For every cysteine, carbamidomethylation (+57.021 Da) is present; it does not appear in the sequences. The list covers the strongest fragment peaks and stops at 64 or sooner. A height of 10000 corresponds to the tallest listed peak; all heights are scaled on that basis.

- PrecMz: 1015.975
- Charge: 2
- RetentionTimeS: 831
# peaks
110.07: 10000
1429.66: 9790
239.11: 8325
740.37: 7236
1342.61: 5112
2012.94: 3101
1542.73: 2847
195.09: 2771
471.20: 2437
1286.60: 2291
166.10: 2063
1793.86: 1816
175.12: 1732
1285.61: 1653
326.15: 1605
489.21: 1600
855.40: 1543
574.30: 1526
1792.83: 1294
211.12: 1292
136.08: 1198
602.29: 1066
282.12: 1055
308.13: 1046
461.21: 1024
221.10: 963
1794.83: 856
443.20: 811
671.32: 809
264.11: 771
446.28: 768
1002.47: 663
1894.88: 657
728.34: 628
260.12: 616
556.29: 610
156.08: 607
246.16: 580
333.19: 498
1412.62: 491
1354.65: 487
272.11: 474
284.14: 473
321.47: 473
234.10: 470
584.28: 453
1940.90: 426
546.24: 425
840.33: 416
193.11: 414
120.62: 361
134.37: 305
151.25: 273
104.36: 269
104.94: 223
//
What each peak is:
y1 +R	175.12
y2 +A	246.16
y3 +S	333.19
y4 +L	446.28
y6 +MY	740.37
y7 +D	855.40
y8 +F	1002.47
y10 +PW	1285.61
y11 +G	1342.61
y12 +S	1429.66
y13 +I	1542.73
y15 +SY	1792.83
b2 +HT	239.11
b3 +S	326.15
b4 +Y	489.21
b5 +I	602.29
y12-NH3	1412.62
b2-H2O	221.10
b3-H2O	308.13
b4-H2O	471.20
b5-H2O	584.28
b6-H2O	671.32
b7-H2O	728.34
a2	211.12
a4	461.21
a5	574.30
int PW	284.14
immonium H	110.07
immonium Y	136.08
Top hit: HTSYISGPWFDMYLSAR
Reliability: very strong
PTMs: none
Calculated mass: 2029.9356 Da
Share of listed intensity explained: 75%
Bonds covered: 13 of 16
Measured neutral mass: 2029.935 Da

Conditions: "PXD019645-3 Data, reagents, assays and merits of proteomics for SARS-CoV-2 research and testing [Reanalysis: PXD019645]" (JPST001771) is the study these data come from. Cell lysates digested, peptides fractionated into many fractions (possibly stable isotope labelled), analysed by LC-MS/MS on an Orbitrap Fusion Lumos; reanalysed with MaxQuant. Experimental condition: material: cells. Digested with trypsin. Data acquired on Orbitrap Fusion Lumos.